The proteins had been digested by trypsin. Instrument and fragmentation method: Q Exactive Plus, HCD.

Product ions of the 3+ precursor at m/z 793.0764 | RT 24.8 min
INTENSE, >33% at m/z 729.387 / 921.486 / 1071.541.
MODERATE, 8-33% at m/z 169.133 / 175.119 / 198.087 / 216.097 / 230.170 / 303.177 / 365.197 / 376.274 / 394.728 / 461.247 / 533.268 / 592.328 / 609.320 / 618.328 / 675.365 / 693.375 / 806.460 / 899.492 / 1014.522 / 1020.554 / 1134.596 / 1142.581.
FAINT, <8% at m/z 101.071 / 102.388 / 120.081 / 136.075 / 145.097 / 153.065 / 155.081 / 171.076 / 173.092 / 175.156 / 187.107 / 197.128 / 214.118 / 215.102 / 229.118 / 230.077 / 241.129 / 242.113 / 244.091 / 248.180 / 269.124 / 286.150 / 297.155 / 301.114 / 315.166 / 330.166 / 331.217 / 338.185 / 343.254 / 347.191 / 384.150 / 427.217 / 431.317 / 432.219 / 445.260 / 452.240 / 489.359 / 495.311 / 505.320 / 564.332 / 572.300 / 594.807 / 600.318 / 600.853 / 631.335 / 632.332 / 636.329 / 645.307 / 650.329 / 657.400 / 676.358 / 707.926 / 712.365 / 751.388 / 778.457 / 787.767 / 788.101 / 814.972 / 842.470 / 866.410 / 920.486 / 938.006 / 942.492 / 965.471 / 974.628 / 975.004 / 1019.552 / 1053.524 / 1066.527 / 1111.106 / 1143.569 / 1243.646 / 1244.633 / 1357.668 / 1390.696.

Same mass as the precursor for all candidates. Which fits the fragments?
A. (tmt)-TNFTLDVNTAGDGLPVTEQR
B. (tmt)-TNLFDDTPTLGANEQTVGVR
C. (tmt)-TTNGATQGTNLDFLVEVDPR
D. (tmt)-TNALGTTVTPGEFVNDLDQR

(tmt)-TNFTLDVNTAGDGLPVTEQR, candidate A.

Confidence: secure
Assignments:
* 175.12 = y1+
* 303.18 = y2+
* 432.22 = y3+
* 533.27 = y4+
* 632.33 = y5+
* 729.39 = y6+
* 365.20 = y6++
* 842.47 = y7+
* 899.49 = y8+
* 1014.52 = y9+
* 1071.54 = y10+
* 1142.58 = y11+
* 1357.67 = y13+
* 331.22 = b1+
* 445.26 = b2+
* 592.33 = b3+
* 693.38 = b4+
* 806.46 = b5+
* 921.49 = b6+
* 1020.55 = b7+
* 1134.60 = b8+
* 286.15 = y2-NH3+
* 712.37 = y6-NH3+
* 1053.52 = y10-H2O+
* 675.37 = b4-H2O+
* 564.33 = a3+
* 145.10 = internal TA-CO
* 155.08 = internal TA-H2O
* 169.13 = internal PV-CO
* 173.09 = internal TA
* 187.11 = internal DV-CO
* 197.13 = internal PV
* 198.09 = internal NT-H2O
* 214.12 = internal VN
* 215.10 = internal DV
* 216.10 = internal NT
* 229.12 = internal LD
* 230.08 = internal GDG
* 244.09 = internal AGD
* 297.16 = internal VNT-H2O
* 301.11 = internal AGDG
* 315.17 = internal VNT
* 330.17 = internal TLD
* 427.22 = internal PVTE
* 101.07 = imm. Q
* 120.08 = imm. F
* 230.17 = whole tag